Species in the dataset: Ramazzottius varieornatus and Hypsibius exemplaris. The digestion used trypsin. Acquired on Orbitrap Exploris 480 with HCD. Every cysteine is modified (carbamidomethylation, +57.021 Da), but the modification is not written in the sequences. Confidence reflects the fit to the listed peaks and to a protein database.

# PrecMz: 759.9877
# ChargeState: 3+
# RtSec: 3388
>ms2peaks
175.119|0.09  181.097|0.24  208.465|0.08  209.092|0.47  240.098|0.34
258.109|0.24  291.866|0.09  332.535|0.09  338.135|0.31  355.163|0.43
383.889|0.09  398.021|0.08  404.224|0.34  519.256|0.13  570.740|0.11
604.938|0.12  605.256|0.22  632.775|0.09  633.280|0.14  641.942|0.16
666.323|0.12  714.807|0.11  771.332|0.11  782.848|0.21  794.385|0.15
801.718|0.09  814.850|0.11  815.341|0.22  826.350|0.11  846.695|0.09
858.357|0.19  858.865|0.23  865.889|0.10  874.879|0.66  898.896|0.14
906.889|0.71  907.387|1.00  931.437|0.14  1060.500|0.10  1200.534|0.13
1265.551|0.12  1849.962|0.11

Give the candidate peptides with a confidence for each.
(pyro)-QPEQPSSNYGM(ox)EHQFDTQR, confident, 99%

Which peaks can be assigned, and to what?
y15^2 iso1 at 907.387, y15^2 at 906.889, b2 at 209.092, int PEQ at 355.163, y3 at 404.224, b3 at 338.135, a2 at 181.097, y14^2 iso1 at 858.865, y13-CH4SO^2 at 782.848, y14^2 at 858.357, y6 at 794.385, y7 at 931.437, y10^2 iso1 at 633.280, y4 at 519.256, y5 at 666.323, y13^2 at 814.850, y12^2 at 771.332, y8 at 1060.500, y1 at 175.119, y10^2 at 632.775